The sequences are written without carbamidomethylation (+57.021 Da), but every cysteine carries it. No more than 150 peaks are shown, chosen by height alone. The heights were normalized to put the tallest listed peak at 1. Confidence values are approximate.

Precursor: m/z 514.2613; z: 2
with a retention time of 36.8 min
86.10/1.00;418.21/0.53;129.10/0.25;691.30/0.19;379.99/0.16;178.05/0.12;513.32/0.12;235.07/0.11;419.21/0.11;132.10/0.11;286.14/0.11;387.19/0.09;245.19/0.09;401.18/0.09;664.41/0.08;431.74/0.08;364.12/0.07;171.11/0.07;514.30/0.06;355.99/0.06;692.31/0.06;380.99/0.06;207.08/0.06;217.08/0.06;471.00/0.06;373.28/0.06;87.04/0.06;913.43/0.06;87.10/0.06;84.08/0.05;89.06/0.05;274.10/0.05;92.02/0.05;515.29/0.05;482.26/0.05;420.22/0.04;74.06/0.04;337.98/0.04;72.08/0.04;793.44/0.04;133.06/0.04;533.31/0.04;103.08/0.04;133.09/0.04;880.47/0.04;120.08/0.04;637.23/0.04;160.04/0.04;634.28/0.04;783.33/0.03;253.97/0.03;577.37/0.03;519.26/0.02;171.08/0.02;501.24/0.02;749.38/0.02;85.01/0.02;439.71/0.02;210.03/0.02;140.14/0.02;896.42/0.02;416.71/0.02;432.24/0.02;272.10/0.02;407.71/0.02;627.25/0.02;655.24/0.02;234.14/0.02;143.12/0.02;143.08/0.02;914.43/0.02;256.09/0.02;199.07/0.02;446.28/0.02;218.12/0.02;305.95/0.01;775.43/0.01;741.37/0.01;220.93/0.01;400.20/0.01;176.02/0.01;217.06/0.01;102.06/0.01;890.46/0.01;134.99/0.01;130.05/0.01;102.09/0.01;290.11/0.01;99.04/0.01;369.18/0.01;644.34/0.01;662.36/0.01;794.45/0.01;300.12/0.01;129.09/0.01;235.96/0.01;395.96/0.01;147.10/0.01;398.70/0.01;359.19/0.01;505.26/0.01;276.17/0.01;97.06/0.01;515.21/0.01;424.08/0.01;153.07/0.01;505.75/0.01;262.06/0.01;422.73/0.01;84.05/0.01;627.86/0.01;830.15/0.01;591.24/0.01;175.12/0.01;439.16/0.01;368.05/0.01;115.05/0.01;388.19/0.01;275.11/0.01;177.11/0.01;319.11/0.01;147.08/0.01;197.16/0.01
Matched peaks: 84.05: imm(E-H2O); 84.08: imm(K-NH3); 86.10: imm(L/I); 87.10: imm(L/I) isotope; 102.06: imm(E); 120.08: imm(F); 132.10: y1; 171.08: b2-CH4SO; 207.08: a2; 217.06: b2-H2O; 235.07: b2; 245.19: y2; 256.09: internal ESG-H2O; 274.10: internal ESG; 275.11: internal ESG isotope; 300.12: b3-CH4SO; 364.12: b3; 373.28: y3; 420.22: internal SGFK; 431.74: y8-H2O 2+; 432.24: y8-H2O 2+ isotope; 439.71: b8-H2O 2+; 446.28: internal GFKL; 482.26: precursor-CH4SO 2+; 505.26: precursor-H2O 2+; 505.75: precursor-NH3 2+; 577.37: y5; 591.24: b6-CH4SO; 627.25: a6; 637.23: b6-H2O; 655.24: b6; 664.41: y6; 775.43: y7-H2O; 783.33: b7; 793.44: y7; 794.45: y7 isotope; 880.47: y8; 896.42: b8
Likeliest peptide: M(ox)SESGFKLL (0.99)
Modifications: oxidation on M1
Theoretical neutral mass: 1026.5056 Da
Precursor error: +2.4 ppm
Backbone bonds with an ion: 7 of 8
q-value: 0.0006
From protein: Fibronectin (FN1, P02751)
Protein positions: 2315-2323
Taxon: Homo sapiens
Peptide ends: one end was not made by the enzyme

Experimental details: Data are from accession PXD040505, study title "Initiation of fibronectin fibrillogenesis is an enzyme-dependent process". Sample organism: Homo sapiens. Proteins were proteolysed with trypsin. Fragmentation method: HCD.